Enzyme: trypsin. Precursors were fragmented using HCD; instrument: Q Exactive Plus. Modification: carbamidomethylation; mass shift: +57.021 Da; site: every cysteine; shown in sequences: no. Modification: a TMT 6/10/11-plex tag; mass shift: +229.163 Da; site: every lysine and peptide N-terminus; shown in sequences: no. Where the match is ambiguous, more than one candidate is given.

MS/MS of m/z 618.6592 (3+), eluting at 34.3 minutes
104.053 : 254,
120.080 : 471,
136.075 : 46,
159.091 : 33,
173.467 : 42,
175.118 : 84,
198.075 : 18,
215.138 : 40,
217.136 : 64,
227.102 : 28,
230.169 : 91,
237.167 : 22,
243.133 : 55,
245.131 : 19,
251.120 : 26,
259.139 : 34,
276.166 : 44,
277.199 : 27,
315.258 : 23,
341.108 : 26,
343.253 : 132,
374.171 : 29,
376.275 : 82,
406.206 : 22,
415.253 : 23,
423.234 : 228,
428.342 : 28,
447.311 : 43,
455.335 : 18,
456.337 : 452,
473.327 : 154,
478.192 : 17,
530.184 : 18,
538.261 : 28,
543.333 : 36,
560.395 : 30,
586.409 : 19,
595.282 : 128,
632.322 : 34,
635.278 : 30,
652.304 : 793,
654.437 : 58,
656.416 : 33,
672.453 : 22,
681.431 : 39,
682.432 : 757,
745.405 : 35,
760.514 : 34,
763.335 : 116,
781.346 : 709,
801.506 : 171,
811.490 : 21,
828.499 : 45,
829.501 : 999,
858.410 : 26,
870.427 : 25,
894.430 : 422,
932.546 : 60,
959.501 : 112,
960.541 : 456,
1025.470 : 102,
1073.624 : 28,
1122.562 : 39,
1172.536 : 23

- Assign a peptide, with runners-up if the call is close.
  IIPEFMLQ(deam)GGDFTR 99%

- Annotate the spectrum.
  immonium M at 104.053, immonium F at 120.080, y1 at 175.118, internal-LQ(deam)-CO at 215.138, internal-ML-CO at 217.136, internal-PE at 227.102, tag ion at 230.169, internal-LQ(deam) at 243.133, internal-ML at 245.131, y2-NH3 at 259.139, y2 at 276.166, a1 at 315.258, b1 at 343.253, internal-PEF at 374.171, y3-NH3 at 406.206, y3 at 423.234, a2 at 428.342, b2 at 456.337, y4 at 538.261, y5 at 595.282, y6-NH3 at 635.278, y6 at 652.304, a4 at 654.437, b4 at 682.432, y7-H2O at 763.335, y7 at 781.346, a5 at 801.506, b5-H2O at 811.490, b5 at 829.501, y8 at 894.430, a6 at 932.546, b6 at 960.541, y9 at 1025.470, b7 at 1073.624, y10 at 1172.536